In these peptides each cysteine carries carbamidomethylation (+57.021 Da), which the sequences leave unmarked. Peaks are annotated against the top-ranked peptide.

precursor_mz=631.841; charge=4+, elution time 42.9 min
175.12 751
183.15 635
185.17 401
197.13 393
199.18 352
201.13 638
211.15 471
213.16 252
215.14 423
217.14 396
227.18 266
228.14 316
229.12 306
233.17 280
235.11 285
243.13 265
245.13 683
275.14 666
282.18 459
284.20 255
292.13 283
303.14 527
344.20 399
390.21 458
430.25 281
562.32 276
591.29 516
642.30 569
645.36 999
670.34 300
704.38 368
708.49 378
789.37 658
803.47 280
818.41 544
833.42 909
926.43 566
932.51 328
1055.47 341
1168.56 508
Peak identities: {"175.12": "y1", "228.14": "b2", "645.36": "y5", "818.41": "b7"}
First choice: NLHPLNELFPLAYIEDPKMNR
Assignment confidence: 60%
Likely interfering peptide: FQGPPGSFFGYAVLEHFHDNTR, charge 4, m/z 631.56; its peaks: y3 390.21, y5 642.30, y6 789.37, y7 926.43, y8 1055.47, y9 1168.56

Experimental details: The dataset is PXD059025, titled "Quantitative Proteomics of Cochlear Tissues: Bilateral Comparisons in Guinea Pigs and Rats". The study covers Rattus norvegicus and Cavia porcellus. For digestion, trypsin was used. Setup: Q Exactive, HCD.